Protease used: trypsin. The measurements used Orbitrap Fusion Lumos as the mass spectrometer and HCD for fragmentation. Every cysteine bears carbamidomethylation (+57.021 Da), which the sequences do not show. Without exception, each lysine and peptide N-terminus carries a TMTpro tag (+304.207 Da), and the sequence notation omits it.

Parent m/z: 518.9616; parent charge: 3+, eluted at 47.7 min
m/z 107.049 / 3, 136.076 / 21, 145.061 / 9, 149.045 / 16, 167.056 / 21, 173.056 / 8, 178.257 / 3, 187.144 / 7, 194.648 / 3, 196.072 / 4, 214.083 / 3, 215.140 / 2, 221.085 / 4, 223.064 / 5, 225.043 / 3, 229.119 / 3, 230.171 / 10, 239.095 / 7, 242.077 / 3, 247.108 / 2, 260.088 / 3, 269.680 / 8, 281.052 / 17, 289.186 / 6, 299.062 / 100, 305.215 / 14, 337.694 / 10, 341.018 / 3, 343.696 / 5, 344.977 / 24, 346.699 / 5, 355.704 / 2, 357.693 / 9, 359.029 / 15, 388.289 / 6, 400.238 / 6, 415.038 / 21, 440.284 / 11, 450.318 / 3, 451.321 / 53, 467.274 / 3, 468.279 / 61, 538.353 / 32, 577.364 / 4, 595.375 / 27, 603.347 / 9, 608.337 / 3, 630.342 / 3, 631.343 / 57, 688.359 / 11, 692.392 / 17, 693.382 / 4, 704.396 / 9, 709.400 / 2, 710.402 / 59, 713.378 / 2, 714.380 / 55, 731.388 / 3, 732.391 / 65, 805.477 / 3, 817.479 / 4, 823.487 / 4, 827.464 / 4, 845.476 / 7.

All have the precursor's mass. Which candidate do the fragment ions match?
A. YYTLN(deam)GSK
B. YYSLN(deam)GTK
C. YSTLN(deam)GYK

YYTLN(deam)GSK, labeled A.

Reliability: 99%
Explained peaks: 732.391 is b3+, 468.279 is b1+, 710.402 is y4+, 631.343 is b2+, 714.380 is b3-H2O+, 451.321 is y1+, 538.353 is y2+, 595.375 is y3+, 136.076 is Imm-Y, 692.392 is y4-H2O+, 305.215 is tag ion, 440.284 is a1+, 603.347 is a2+, 704.396 is a3+, 145.061 is internal GS, 269.680 is y2++, 173.056 is internal N(deam)G, 187.144 is internal TL-CO, 845.476 is b4+, 289.186 is y3-H2O++, 346.699 is y4-H2O++, 577.364 is y3-H2O+, 693.382 is y4-NH3+, 817.479 is a4+, 823.487 is y5+, 827.464 is b4-H2O+, 229.119 is internal LN(deam), 242.077 is internal N(deam)GS-H2O, 805.477 is y5-H2O+, 260.088 is internal N(deam)GS, 355.704 is y4++, 215.140 is internal TL